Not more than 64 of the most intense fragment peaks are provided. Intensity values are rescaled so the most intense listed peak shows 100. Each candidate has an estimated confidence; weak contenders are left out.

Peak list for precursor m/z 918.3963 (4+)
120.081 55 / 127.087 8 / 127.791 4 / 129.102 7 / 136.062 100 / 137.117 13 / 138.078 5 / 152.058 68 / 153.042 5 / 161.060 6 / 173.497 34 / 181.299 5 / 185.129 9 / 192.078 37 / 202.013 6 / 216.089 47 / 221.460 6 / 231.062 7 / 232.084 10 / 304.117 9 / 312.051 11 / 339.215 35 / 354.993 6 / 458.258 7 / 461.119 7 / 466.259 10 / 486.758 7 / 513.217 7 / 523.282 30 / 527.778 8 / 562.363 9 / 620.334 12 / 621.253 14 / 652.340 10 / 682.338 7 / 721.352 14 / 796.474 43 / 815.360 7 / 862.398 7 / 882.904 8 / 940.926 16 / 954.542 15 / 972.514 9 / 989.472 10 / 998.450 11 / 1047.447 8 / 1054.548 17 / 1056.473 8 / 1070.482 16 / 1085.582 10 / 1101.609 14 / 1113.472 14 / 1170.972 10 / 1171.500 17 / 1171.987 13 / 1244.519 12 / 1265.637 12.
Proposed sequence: K(+8)S(ph)PYGPPPTGLFDDDDGDDDDDFFSAPHSK(+8)PSK(+8)
Probability correct: 99%
Modifications: a heavy SILAC label on K1, phosphorylation on S2, a heavy SILAC label on K30 and a heavy SILAC label on K33 | Chemical formula: C139[13C]18H221N32[15N]6O61P | Mass error: +1.0 ppm | Explained intensity: 49% | Residues whose order the peaks leave open: K1-S2, P3-G5, P8-G10, G17-D21, D22-F23, S25-A26, P27-H28, S29-K30, P31-K33
Ion assignments:
y(3)	339.215
y(5)	562.363
y(7)	796.474
y(9)	954.542
y(10)	1101.609
y(12)(2+)	682.338
y(17)(2+)	940.926
y(18)(2+)	998.450
y(20)(2+)	1113.472
y(21)(2+)	1170.972
y(22)(2+)	1244.519
b(2)	304.117
b(5)	621.253
b(7)	815.360
b(10)	1070.482
y(1)-H2O	137.117
y(19)-NH3(2+)	1047.447
b(3)-H2O(2+)	192.078
b(4)-H3PO4	466.259
b(5)-H3PO4	523.282
b(6)-H3PO4	620.334
b(9)-H3PO4(2+)	458.258
b(10)-H3PO4	972.514
b(10)-H3PO4(2+)	486.758
b(11)-H3PO4	1085.582
int(DD)	231.062
int(DDDD)	461.119
Imm-F	120.081

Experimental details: This one is from Homo sapiens. Instrument used: Orbitrap Fusion.